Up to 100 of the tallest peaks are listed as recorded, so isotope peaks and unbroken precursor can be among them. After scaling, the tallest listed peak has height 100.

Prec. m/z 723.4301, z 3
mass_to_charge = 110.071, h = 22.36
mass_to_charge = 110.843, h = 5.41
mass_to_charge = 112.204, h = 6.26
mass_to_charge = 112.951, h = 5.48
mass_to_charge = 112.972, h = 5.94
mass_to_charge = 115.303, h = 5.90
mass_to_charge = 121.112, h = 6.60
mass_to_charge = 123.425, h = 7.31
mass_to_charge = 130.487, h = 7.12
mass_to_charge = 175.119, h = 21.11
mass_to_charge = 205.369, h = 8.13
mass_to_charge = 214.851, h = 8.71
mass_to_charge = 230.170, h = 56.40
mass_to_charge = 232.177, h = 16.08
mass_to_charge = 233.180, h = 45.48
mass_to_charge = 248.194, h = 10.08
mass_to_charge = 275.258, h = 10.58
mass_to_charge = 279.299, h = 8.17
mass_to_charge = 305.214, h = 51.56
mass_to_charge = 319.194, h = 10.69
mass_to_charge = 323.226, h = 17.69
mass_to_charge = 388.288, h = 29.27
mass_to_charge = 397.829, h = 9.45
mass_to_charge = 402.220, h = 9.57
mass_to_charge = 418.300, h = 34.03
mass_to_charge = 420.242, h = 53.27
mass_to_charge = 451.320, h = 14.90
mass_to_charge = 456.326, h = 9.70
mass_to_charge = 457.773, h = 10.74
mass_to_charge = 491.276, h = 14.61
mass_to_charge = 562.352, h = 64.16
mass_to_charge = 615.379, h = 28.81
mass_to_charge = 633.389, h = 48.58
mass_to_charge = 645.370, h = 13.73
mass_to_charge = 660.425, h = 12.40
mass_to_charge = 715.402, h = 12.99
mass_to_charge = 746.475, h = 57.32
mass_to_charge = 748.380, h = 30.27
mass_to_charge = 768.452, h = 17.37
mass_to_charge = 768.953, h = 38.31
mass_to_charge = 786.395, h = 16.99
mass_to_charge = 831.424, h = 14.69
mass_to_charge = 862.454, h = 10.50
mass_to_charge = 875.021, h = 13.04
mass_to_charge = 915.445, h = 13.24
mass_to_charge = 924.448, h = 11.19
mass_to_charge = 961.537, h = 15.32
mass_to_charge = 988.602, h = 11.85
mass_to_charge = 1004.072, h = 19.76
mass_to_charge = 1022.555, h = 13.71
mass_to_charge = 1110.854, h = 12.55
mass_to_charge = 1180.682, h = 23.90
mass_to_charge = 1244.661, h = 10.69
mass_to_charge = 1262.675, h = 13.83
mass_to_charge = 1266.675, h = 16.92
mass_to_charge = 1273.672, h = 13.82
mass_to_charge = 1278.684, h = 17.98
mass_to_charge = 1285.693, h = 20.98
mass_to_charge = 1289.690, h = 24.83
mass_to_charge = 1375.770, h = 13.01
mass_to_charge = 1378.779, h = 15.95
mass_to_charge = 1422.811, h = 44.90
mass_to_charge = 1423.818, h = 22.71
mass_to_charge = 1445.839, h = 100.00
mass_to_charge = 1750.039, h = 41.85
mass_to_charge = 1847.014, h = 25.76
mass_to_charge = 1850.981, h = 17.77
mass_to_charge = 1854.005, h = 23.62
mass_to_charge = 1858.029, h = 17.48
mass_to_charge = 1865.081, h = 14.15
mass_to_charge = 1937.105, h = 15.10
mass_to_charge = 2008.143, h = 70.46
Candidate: (tmtpro)-DAQEK(tmtpro)LELAE(-h2o)K(tmtpro)
Est. probability: 0.90
PTMs: a TMTpro tag on the N-terminus, a TMTpro tag on K5, dehydration on E10 and a TMTpro tag on K11
Mass error: +0.7 ppm
Bond coverage: 8 of 10
Order not shown by the fragments: Q3-E4, L6-E7
Interpreted peaks: {"562.352": "y2", "746.475": "y4", "420.242": "b1", "305.214": "cleaved tag", "633.389": "y3", "1422.811": "b7", "748.380": "b4", "615.379": "y3-H2O", "1180.682": "b5", "1423.818": "b7 M+1", "768.452": "b8++", "451.320": "y1", "491.276": "b2", "875.021": "y10++", "988.602": "y6"}

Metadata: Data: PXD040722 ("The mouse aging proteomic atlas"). Species of origin: Mus musculus. Conditions of this sample: strain: C57BL/6J; genotype: wild type; mixed in run: ages 6, 15, 24 and 30 months. The digestion used trypsin. MS/MS acquired on Orbitrap Fusion Lumos.